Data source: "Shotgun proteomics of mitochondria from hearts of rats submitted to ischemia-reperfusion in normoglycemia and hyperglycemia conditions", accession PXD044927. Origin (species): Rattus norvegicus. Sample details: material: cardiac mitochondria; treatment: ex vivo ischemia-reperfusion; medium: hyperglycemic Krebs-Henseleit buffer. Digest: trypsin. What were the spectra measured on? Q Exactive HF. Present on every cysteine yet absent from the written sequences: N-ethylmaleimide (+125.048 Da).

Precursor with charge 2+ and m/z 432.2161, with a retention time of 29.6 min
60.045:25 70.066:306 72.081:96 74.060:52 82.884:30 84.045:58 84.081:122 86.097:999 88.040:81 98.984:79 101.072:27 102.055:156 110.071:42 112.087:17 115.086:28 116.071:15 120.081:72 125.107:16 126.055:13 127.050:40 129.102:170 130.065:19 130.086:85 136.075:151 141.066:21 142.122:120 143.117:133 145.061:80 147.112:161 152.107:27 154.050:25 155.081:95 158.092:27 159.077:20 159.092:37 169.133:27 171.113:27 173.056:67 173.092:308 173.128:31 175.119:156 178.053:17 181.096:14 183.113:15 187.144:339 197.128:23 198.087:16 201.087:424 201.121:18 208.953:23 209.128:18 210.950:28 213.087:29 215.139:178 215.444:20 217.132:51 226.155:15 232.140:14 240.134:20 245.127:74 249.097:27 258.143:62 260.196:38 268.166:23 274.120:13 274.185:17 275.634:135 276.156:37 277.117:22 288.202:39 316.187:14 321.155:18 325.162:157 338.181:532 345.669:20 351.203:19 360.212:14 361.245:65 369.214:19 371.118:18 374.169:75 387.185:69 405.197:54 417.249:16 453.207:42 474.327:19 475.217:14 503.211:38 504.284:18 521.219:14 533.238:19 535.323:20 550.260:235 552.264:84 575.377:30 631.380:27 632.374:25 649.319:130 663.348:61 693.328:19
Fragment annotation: 175.119 -> y1, 338.181 -> y2, 453.207 -> y3, 550.260 -> y4, 275.634 -> y4++, 663.348 -> y5, 201.087 -> b2, 158.092 -> y1-NH3, 321.155 -> y2-NH3, 533.238 -> y4-NH3, 173.092 -> a2, 213.087 -> int(PD), 70.066 -> imm P, 84.045 -> imm E-H2O, 86.097 -> imm L/I, 88.040 -> imm D, 102.055 -> imm E, 112.087 -> imm R-NH3, 136.075 -> imm Y
Putative IDs:
1) AELPDYR (0.98)
Modifications: none | Chemical formula: C38H58N10O13 | Monoisotopic mass: 862.4185 Da | Matched intensity: 49% | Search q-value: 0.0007 | Neutral mass: 862.418 Da